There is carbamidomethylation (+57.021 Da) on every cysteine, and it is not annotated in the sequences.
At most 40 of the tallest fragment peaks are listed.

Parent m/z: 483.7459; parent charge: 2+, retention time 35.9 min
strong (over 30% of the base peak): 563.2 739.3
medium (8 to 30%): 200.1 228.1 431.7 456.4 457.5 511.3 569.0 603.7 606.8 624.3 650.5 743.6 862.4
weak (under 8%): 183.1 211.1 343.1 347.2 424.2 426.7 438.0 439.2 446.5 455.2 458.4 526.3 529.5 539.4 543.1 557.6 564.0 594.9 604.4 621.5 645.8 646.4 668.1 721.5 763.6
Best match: NLDLSYNK
Confidence: 99%
Modified residues: none | Monoisotopic mass: 965.4818 Da | Intensity explained: 53% | Bond coverage: 5 of 7 | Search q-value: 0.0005 | Measured neutral mass: 965.477 Da
Assigned peaks: {"424.2": "y3", "511.3": "y4", "624.3": "y5", "739.3": "y6", "426.7": "y7^2+", "228.1": "b2", "343.1": "b3", "456.4": "b4", "543.1": "b5", "721.5": "y6-18", "211.1": "b2-17", "439.2": "b4-17", "526.3": "b5-17", "200.1": "a2"}

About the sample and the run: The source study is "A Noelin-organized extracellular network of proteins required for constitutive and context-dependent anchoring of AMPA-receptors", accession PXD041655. Organisms in this study: Mus musculus and Rattus norvegicus. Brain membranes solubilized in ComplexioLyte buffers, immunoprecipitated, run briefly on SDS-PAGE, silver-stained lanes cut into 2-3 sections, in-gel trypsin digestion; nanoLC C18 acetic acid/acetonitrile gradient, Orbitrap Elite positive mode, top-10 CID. Experimental condition: method: Orbitrap Elite, nanoLC-MS/MS, CID top-10, positive; genotype: wild type; treatment: affinity purification with anti-GluA1-4 antibody mix. The digestion used trypsin. Tandem mass spectra were obtained by CID. Fragment m/z values are accurate only to about 0.5.